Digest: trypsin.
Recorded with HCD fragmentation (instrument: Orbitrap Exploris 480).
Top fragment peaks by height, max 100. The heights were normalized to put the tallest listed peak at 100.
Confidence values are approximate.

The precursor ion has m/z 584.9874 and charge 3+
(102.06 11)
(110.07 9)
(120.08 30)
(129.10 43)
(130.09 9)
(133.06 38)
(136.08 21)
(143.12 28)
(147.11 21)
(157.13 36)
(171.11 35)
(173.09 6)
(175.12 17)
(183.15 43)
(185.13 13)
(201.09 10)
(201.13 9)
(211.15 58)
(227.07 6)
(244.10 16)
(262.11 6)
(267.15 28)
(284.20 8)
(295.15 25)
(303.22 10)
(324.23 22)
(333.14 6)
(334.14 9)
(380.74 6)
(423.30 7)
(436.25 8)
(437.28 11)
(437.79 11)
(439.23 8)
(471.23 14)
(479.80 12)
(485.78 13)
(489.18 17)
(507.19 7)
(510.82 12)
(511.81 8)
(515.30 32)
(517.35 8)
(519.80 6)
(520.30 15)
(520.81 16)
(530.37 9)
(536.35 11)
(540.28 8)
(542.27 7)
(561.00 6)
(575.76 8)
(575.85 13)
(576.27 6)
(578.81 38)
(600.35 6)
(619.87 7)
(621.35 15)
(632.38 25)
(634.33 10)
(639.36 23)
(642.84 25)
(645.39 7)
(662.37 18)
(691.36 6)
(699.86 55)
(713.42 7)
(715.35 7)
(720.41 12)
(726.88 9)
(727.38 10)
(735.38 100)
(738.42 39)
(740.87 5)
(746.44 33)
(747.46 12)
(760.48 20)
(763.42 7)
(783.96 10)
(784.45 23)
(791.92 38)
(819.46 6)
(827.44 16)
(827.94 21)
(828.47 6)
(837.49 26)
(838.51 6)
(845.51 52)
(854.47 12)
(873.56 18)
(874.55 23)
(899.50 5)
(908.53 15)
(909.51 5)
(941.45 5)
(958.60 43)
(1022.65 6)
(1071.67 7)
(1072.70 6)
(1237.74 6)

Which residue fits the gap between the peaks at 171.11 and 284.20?
The peaks are 113.09 apart, matching leucine or isoleucine (L/I) with residue mass 113.08.

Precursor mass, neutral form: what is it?
Applying (m/z − 1.00728) × 3 yields 1751.940 Da.

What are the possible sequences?
VAIANQGEVPQSIRDR - 99%

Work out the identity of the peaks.
102.06 (imm. E), 143.12 (a2+), 171.11 (b2+), 175.12 (y1+), 284.20 (b3+), 436.25 (y7++), 485.78 (y8++), 578.81 (y10++), 634.33 (y11-NH3++), 642.84 (y11++), 691.36 (y12-NH3++), 699.86 (y12++), 726.88 (y13-NH3++), 727.38 (y13-NH3++ 13C), 735.38 (y13++), 791.92 (y14++), 827.44 (y15++), 827.94 (y15++ 13C)

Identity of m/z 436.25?
Assignment for m/z 436.25: y7++, i.e. the last 7 residues (PQSIRDR), charge 2+.

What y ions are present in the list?
y1, y7, y8, y10, y11, y12, y13, y14 and y15.